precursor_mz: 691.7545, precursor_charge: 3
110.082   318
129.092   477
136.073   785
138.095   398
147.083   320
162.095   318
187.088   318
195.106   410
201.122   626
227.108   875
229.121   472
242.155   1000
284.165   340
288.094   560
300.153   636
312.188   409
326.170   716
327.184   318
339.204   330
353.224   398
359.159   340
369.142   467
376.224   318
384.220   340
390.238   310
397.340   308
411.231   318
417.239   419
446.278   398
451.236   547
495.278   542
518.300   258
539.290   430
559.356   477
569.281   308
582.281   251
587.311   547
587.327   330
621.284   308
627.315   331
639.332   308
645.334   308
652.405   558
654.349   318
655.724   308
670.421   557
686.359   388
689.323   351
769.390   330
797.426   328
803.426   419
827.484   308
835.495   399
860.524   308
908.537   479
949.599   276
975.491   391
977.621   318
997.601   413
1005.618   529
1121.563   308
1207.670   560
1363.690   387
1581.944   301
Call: KILESVPPIVVAPEVLELK
Match probability: 60%
Other contenders: none in contention
Identified fragments: 827.48 y7 | 997.60 y9 | 670.42 b6 | 977.62 b9 | 652.41 b6-H2O

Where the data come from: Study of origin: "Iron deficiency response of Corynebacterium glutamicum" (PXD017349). Organism: Corynebacterium glutamicum ATCC 13032. Experimental condition: strain: ATCC 13032; genotype: wild type; material: cells; medium: glucose minimal medium; time: late exponential phase; treatment: regular iron; dose: 36 µM iron. Proteolytic enzyme: trypsin. These spectra were measured on TripleTOF 6600.